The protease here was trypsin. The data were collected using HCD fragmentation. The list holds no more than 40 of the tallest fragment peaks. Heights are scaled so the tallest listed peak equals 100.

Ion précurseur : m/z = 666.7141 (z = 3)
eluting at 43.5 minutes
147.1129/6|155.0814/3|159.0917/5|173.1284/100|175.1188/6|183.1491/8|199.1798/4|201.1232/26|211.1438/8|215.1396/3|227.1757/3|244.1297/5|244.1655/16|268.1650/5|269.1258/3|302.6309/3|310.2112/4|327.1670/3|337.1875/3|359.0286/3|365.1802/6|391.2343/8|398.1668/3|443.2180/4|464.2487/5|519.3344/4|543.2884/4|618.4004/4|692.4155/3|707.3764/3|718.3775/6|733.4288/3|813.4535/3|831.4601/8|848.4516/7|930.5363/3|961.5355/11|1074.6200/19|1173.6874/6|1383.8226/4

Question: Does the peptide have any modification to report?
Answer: No modifications to list.

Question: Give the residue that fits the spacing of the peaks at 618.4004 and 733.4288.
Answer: A difference of 115.0284 is observed; it matches aspartate (D), residue mass 115.0269.

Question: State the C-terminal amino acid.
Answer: K (lysine).

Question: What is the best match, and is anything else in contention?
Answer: TVSGVNGPLVILDDVKFPK
Reliability: confident, 99%
Next best: none found

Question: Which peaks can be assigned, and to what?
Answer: y1 147.1129; GP internal 155.0814; a2 173.1284; PL-CO internal 183.1491; IL-CO internal 199.1798; b2 201.1232; PL internal 211.1438; IL internal 227.1757; VSG internal 244.1297; y2 244.1655; GPL internal 268.1650; NGP internal 269.1258; PLV internal 310.2112; b4-H2O 327.1670; y3 391.2343; y4 519.3344; y5 618.4004; y12++ 692.4155; y6 733.4288; y7 848.4516; y8 961.5355; y9 1074.6200; y10 1173.6874; y12 1383.8226

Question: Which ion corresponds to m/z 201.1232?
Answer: The ion at m/z 201.1232 is b2, corresponding to the first 2 residues (TV), charge 1+.

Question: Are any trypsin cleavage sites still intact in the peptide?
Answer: 1, located after K16.

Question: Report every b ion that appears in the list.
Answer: b2.

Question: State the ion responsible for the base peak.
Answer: The peak at m/z 173.1284 is a2: the first 2 residues (TV), charge 1+, minus CO.